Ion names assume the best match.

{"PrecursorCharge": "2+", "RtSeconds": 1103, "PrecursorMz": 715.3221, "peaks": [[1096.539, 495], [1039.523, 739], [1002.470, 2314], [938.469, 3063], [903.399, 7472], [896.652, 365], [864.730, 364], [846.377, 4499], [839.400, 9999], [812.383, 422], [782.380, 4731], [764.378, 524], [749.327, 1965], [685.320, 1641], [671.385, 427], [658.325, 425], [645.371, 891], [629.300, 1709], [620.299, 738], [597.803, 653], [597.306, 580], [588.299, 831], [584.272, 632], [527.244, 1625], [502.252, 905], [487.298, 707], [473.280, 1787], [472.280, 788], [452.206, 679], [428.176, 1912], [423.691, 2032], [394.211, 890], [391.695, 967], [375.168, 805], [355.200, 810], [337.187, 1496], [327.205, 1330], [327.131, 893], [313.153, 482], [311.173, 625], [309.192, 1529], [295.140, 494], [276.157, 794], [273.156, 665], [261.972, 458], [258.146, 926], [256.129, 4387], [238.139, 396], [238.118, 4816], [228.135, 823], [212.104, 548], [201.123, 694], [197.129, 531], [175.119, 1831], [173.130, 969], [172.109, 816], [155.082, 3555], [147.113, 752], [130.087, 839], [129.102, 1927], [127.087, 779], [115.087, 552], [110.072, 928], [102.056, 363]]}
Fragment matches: 175.12 = y1 +R, 749.33 = y7, 375.17 = y7++, 846.38 = y8 +P, 423.69 = y8++, 903.40 = y9 +G, 452.21 = y9++, 1002.47 = y10 +V, 629.30 = y13++ +PGT, 327.13 = b4, 428.18 = b5 +T, 527.24 = b6 +V, 584.27 = b7 +G, 782.38 = y8-CH4SO, 391.70 = y8-CH4SO++, 839.40 = y9-CH4SO, 938.47 = y10-CH4SO, 1039.52 = y11-CH4SO, 1096.54 = y12-CH4SO, 620.30 = y13-H2O++, 238.12 = internal PGT-H2O, 256.13 = internal PGT, 258.15 = internal GTV, 355.20 = internal PGTV, 102.06 = imm. E
Candidate: GDPGTVGPPGSM(ox)GER
Confidence: very strong, 98%
Not ruled out: none found
Modifications: oxidation on M12; Molecular formula: C57H92N18O23S; Calculated mass: 1428.6303 Da; Precursor mass error: -0.5 ppm; Explained intensity: 64%; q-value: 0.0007; Protein match: Collagen type V alpha 2 chain (COL5A2, A0A8C0N620); Protein positions: 507-521; Species: Canis lupus; Observed mass: 1428.630 Da

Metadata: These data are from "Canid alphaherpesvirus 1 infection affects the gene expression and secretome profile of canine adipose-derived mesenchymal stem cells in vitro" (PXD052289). Source organism: Canis lupus familiaris. The study asks how infection with canid alphaherpesvirus 1 changes canine adipose-derived mesenchymal stem cells. Cells from six donor dogs were left uninfected or infected, and the proteins they secreted into serum-free medium over 48 hours were profiled by label-free LC-MS/MS. The peptides result from digestion with trypsin. Instrument: Q Exactive Plus.